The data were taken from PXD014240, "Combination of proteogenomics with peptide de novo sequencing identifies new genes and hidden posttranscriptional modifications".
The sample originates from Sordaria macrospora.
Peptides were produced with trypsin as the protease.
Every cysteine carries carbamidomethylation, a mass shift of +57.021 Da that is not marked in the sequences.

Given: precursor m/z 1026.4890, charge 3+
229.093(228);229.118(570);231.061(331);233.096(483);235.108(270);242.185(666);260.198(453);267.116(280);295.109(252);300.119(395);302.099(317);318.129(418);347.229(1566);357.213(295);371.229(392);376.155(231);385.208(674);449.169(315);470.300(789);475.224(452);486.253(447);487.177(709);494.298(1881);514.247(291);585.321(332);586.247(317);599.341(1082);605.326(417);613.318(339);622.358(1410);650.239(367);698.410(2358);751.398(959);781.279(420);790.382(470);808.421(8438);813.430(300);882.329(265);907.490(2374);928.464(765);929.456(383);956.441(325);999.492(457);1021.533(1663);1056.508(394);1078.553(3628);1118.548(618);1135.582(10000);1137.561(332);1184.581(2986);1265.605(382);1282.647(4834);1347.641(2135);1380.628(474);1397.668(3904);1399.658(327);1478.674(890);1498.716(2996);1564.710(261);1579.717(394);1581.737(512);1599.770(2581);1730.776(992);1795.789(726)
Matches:
1) LKEVEVN[Deamidated]DAGQYMTTDFGGNVGEQFSLK 99%
Formula: C134H205N33O48S
Calculated mass: 3076.4335 Da
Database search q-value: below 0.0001
Taxon: Sordaria macrospora
Precursor neutral mass: 3076.445 Da
Matched peaks:
- 260.198: y2
- 347.229: y3
- 494.298: y4
- 622.358: y5
- 751.398: y6
- 808.421: y7
- 907.490: y8
- 1021.533: y9
- 1078.553: y10
- 1135.582: y11
- 1282.647: y12
- 1397.668: y13
- 1498.716: y14
- 1599.770: y15
- 242.185: b2
- 371.229: b3
- 470.300: b4
- 599.341: b5
- 698.410: b6
- 813.430: b7
- 928.464: b8
- 999.492: b9
- 1056.508: b10
- 1184.581: b11
- 1347.641: b12
- 1478.674: b13
- 1579.717: b14
- 1795.789: b16
- 605.326: y5-NH3
- 1118.548: y11-NH3
- 1265.605: y12-NH3
- 1380.628: y13-NH3
- 1581.737: y15-H2O
- 229.093: internal-GGN
- 229.118: internal-EV
- 231.061: internal-N[Deamidated]D
- 233.096: internal-MT
- 235.108: internal-FS
- 267.116: internal-YM-CO
- 295.109: internal-YM
- 300.119: internal-TTD-H2O
- 302.099: internal-N[Deamidated]DA
- 318.129: internal-TTD
- 357.213: internal-KEV
- 449.169: internal-MTTD
- 486.253: internal-KEVE